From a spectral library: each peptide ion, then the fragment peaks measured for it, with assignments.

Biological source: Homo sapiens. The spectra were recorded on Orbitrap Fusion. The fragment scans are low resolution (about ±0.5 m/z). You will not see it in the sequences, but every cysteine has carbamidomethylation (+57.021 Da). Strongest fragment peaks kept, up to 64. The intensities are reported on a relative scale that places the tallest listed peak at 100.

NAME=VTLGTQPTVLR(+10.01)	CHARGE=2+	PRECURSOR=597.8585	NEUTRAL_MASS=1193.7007
#mass/charge | int | annotation
120.11 | 10 | 
128.08 | 18 | 
129.13 | 9 | 
136.11 | 11 | 
137.09 | 14 | 
141.02 | 7 | 
155.03 | 12 | 
159.04 | 9 | 
167.03 | 6 | y1-H2O
169.09 | 7 | 
171.04 | 7 | 
173.08 | 47 | a2
183.12 | 27 | b2-H2O
185.14 | 24 | y1
187.10 | 39 | 
199.11 | 6 | 
201.10 | 37 | b2
202.02 | 6 | 
212.09 | 7 | 
215.08 | 16 | 
227.05 | 7 | 
230.08 | 8 | 
254.07 | 8 | 
269.11 | 8 | 
271.14 | 8 | 
272.18 | 9 | 
296.19 | 9 | b3-H2O
298.25 | 17 | y2
343.19 | 6 | a4
353.24 | 8 | b4-H2O
355.05 | 7 | 
371.15 | 6 | b4
381.19 | 6 | 
382.13 | 7 | 
397.27 | 6 | y3
432.22 | 11 | y8-H2O++
484.24 | 6 | 
488.50 | 8 | 
497.19 | 7 | 
498.21 | 7 | y4
509.29 | 8 | 
510.25 | 23 | 
577.37 | 11 | y5-H2O
594.42 | 10 | 
595.35 | 100 | y5
706.34 | 9 | y6-NH3
723.40 | 24 | y6
724.40 | 7 | y6 M+1
761.37 | 10 | 
822.38 | 9 | 
824.44 | 29 | y7
825.43 | 18 | y7 M+1
863.44 | 15 | y8-H2O
864.42 | 11 | 
880.47 | 7 | b9-NH3
881.50 | 96 | y8
882.48 | 39 | y8 M+1
896.40 | 6 | 
976.48 | 8 | y9-H2O
993.47 | 11 | b10-NH3
994.50 | 57 | y9
995.47 | 34 | y9 M+1
1095.58 | 9 | y10
1096.58 | 8 | y10 M+1
Estimated confidence: very strong, 99%

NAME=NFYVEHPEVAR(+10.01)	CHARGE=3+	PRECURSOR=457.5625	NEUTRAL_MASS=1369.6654
#mass/charge | int | annotation
120.21 | 17 | 
130.06 | 13 | 
136.08 | 43 | immonium Y
137.07 | 7 | 
146.03 | 6 | 
155.10 | 4 | 
171.99 | 4 | 
175.09 | 14 | 
185.11 | 25 | y1
186.09 | 4 | 
199.14 | 5 | 
200.09 | 5 | 
201.10 | 5 | 
217.06 | 14 | 
221.05 | 10 | 
227.09 | 7 | 
228.06 | 6 | 
234.13 | 30 | a2
235.12 | 23 | 
236.08 | 4 | 
245.05 | 5 | b2-NH3
249.08 | 14 | 
250.04 | 3 | 
254.13 | 6 | 
256.10 | 4 | y2
263.10 | 5 | 
267.04 | 16 | 
268.04 | 4 | 
283.10 | 5 | 
291.22 | 19 | y5++
321.08 | 14 | 
322.16 | 4 | 
326.07 | 5 | 
348.10 | 7 | 
349.05 | 6 | 
350.71 | 9 | y6-H2O++
355.23 | 17 | y3
359.72 | 24 | y6++
363.09 | 6 | 
366.09 | 10 | 
391.07 | 7 | 
392.14 | 3 | 
415.38 | 9 | y7-H2O++
424.08 | 5 | 
424.95 | 4 | 
466.22 | 4 | y4-H2O
473.63 | 10 | y8++
474.32 | 4 | 
484.25 | 15 | y4
485.28 | 4 | y4 M+1
555.49 | 6 | y9++
563.33 | 6 | y5-H2O
580.35 | 6 | 
581.28 | 100 | y5
582.29 | 27 | y5 M+1
583.31 | 4 | 
700.32 | 7 | y6-H2O
701.33 | 7 | y6-NH3
718.33 | 19 | y6
719.27 | 5 | y6 M+1
829.30 | 3 | 
847.39 | 13 | y7
848.37 | 5 | y7 M+1
956.44 | 3 | 
Estimated confidence: very strong, 99%

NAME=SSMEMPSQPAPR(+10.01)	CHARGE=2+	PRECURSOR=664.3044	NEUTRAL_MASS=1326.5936
#mass/charge | int | annotation
120.09 | 12 | 
129.12 | 15 | 
136.07 | 32 | 
137.10 | 37 | 
155.08 | 26 | 
157.05 | 13 | b2-H2O
183.06 | 15 | 
185.11 | 42 | y1
199.11 | 18 | 
200.05 | 11 | 
212.13 | 26 | 
213.05 | 11 | 
227.06 | 13 | 
242.09 | 22 | 
243.09 | 12 | 
244.08 | 14 | 
247.12 | 13 | 
261.03 | 18 | 
282.11 | 11 | y2
288.07 | 15 | b3-H2O
305.10 | 16 | 
314.14 | 18 | 
339.20 | 44 | 
340.15 | 11 | 
341.11 | 32 | 
387.13 | 18 | 
395.31 | 12 | 
418.25 | 20 | 
435.08 | 14 | b4
443.17 | 17 | 
450.23 | 20 | y4
454.13 | 12 | 
516.20 | 11 | 
554.47 | 17 | 
556.25 | 19 | 
557.25 | 13 | 
561.40 | 13 | 
613.55 | 17 | 
614.43 | 11 | 
632.30 | 11 | 
636.37 | 13 | 
646.20 | 11 | 
654.34 | 91 | 
655.32 | 44 | 
686.42 | 15 | 
719.37 | 16 | 
724.36 | 11 | 
744.30 | 12 | 
761.32 | 11 | 
762.37 | 100 | y7
763.37 | 28 | y7 M+1
767.40 | 22 | 
853.29 | 11 | 
893.41 | 25 | y8
894.45 | 17 | y8 M+1
896.39 | 17 | 
916.57 | 11 | 
954.38 | 24 | 
987.59 | 13 | 
988.46 | 66 | 
989.44 | 38 | 
990.47 | 12 | 
1010.47 | 17 | 
1022.46 | 15 | y9
Estimated confidence: very strong, 99%

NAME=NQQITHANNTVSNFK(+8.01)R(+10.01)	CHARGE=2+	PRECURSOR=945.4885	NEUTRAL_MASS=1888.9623
#mass/charge | int | annotation
185.12 | 33 | y1
187.03 | 19 | 
226.09 | 15 | b2-NH3
239.16 | 12 | 
243.06 | 37 | b2
257.17 | 24 | 
258.12 | 51 | 
275.17 | 65 | 
300.09 | 29 | 
337.04 | 12 | 
354.11 | 12 | b3-NH3
355.12 | 13 | 
371.14 | 65 | b3
372.13 | 20 | b3 M+1
373.09 | 28 | 
390.15 | 59 | 
444.14 | 11 | 
458.22 | 12 | 
461.23 | 72 | 
468.21 | 34 | y3
484.24 | 18 | b4
486.18 | 56 | 
539.21 | 14 | 
557.26 | 14 | a5
590.20 | 18 | 
647.27 | 79 | 
653.57 | 22 | y11++
654.31 | 12 | 
669.32 | 23 | y5
672.30 | 50 | 
689.39 | 14 | 
704.08 | 24 | 
760.40 | 100 | y13++
782.32 | 11 | 
800.34 | 18 | 
815.72 | 14 | 
816.48 | 13 | 
824.70 | 10 | y14++
869.45 | 14 | y7
870.56 | 13 | 
879.65 | 13 | 
880.52 | 15 | 
893.60 | 15 | 
919.95 | 13 | 
927.73 | 11 | 
928.51 | 59 | 
929.35 | 27 | 
936.76 | 43 | precursor-H2O++
937.56 | 51 | 
983.43 | 14 | y8
1097.51 | 45 | y9
1098.47 | 25 | y9 M+1
1168.54 | 66 | y10
1169.52 | 32 | y10 M+1
1170.54 | 13 | 
1305.59 | 55 | y11
1306.57 | 37 | y11 M+1
1307.59 | 15 | 
1389.61 | 11 | y12-NH3
1406.61 | 72 | y12
1407.57 | 50 | y12 M+1
1408.58 | 18 | 
1519.68 | 19 | y13
1520.64 | 15 | y13 M+1
Estimated confidence: very strong, 99%

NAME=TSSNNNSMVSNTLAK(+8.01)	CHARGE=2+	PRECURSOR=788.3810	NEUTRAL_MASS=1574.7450
#mass/charge | int | annotation
137.12 | 36 | y1-H2O
155.10 | 31 | y1
161.08 | 24 | a2
171.07 | 16 | b2-H2O
185.14 | 16 | 
189.11 | 21 | b2
201.11 | 100 | 
202.07 | 35 | 
226.13 | 42 | y2
229.12 | 61 | 
235.08 | 17 | 
258.11 | 16 | b3-H2O
268.18 | 32 | 
298.18 | 20 | 
303.15 | 22 | 
316.11 | 29 | 
339.21 | 23 | y3
407.16 | 58 | 
408.11 | 47 | 
413.17 | 23 | 
431.20 | 46 | 
440.33 | 24 | y4
473.33 | 45 | 
474.24 | 16 | 
475.22 | 21 | 
492.27 | 32 | 
493.25 | 35 | 
520.24 | 24 | 
521.23 | 55 | 
554.34 | 37 | y5
572.98 | 34 | 
588.36 | 25 | 
589.28 | 17 | 
606.28 | 23 | 
609.69 | 23 | 
634.31 | 20 | 
641.36 | 88 | y6
642.34 | 24 | y6 M+1
673.60 | 38 | 
674.38 | 36 | 
716.42 | 18 | 
724.45 | 27 | 
730.54 | 17 | 
731.35 | 23 | 
740.40 | 62 | y7
741.36 | 21 | y7 M+1
770.43 | 21 | 
771.34 | 16 | 
779.11 | 27 | 
779.89 | 20 | 
871.47 | 54 | y8
872.48 | 22 | y8 M+1
902.48 | 65 | 
903.45 | 37 | 
958.46 | 69 | y9
959.47 | 25 | y9 M+1
1031.49 | 59 | 
1032.44 | 40 | 
1072.47 | 41 | y10
1073.49 | 23 | y10 M+1
1144.59 | 19 | 
1186.48 | 21 | y11
1346.59 | 29 | 
1347.61 | 22 | 
Estimated confidence: very strong, 99%